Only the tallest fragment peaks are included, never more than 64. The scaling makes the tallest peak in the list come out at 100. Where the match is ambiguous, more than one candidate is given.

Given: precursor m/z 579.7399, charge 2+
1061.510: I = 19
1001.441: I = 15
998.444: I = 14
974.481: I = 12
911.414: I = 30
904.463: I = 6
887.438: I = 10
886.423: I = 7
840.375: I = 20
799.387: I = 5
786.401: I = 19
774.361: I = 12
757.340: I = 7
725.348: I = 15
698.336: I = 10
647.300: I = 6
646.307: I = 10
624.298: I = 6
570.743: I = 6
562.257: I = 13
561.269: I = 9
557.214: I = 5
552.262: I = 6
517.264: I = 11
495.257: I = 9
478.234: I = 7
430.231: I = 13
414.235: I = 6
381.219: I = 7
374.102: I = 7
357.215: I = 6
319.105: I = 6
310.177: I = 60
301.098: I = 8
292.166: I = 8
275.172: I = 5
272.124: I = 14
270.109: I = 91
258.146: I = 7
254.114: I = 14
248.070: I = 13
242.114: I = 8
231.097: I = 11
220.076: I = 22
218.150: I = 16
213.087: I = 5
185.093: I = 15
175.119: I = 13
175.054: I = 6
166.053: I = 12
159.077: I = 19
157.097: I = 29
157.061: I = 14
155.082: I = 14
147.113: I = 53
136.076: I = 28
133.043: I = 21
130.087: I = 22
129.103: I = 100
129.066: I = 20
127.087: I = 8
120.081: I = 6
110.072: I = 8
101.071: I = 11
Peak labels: 147.113 = y1 +K, 495.257 = y4 +NSF, 624.298 = y5 +E, 725.348 = y6 +T, 840.375 = y7 +D, 911.414 = y8 +A, 998.444 = y9 +S, 248.070 = b2 +C(+57.02)S, 319.105 = b3 +A, 129.103 = y1-H2O, 130.087 = y1-NH3, 478.234 = y4-NH3, 301.098 = b3-H2O, 133.043 = a1, 220.076 = a2, 120.081 = Imm-F
Candidates, best first:
* C(+57.02)SADTENSFK | 0.99
Mods: carbamidomethylation on C1
Error: -0.6 ppm
Share of listed intensity explained: 35%
Bond coverage: 7 of 9
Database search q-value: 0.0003
Neutral mass: 1157.465 Da
Order not shown by the fragments: N7-F9

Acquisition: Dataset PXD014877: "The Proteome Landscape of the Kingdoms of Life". Sample details: organism: Gallus gallus; fraction: high-pH fraction 7. Cleaved with trypsin. Instrument = Q Exactive; fragmentation = HCD.